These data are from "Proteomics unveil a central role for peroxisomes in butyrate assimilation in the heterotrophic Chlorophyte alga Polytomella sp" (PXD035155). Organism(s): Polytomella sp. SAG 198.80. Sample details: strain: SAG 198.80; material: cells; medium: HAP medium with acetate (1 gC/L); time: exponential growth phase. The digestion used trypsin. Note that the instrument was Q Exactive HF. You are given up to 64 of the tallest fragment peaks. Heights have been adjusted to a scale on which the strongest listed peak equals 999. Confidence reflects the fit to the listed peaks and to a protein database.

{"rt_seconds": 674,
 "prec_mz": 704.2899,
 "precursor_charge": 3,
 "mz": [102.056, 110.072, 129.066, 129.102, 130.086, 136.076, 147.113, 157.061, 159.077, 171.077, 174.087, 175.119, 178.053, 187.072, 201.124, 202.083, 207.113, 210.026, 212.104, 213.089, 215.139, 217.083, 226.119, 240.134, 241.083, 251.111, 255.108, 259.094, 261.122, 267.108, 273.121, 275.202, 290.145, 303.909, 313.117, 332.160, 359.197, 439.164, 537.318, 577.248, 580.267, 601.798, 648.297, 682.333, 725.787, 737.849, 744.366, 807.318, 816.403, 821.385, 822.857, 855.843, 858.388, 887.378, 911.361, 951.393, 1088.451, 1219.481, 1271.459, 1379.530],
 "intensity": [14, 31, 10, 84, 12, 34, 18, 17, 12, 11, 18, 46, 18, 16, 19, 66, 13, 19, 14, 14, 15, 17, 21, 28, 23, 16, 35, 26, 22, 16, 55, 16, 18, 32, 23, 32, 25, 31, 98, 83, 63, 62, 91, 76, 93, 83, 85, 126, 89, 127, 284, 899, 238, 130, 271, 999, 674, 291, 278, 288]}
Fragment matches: 175.119 is y1 +R; 577.248 is y5; 951.393 is y9; 1088.451 is y10 +H; 1219.481 is y11 +M; 1379.530 is y12 +C[+57.0215]; 725.787 is y13 2+ +A; 807.318 is y14 2+ +Y; 855.843 is y15 2+ +P; 202.083 is b2 +NS; 273.121 is b3 +A; 911.361 is y16-NH3 2+; 255.108 is b3-H2O; 174.087 is a2; 129.066 is AG internal; 159.077 is SA internal; 226.119 is QP internal; 261.122 is PY internal; 332.160 is PYA internal; 102.056 is E immonium; 110.072 is H immonium; 136.076 is Y immonium
Candidate peptides: {"NSAQPYAC[+57.0215]MHGSTEC[+57.0215]AGNR": "99%"}
PTMs: carbamidomethylation on C8 and carbamidomethylation on C15 | Calculated monoisotopic mass: 2109.8415 Da | Error: +3.0 ppm | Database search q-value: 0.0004 | Source protein: Uncharacterized protein (PPAR00522_LOCUS1132, A0A7S0Y7N5) | Protein positions: 108-126 | Measured neutral mass: 2109.848 Da | Order taken from the database: N1-S2, G11-E14, C15-N18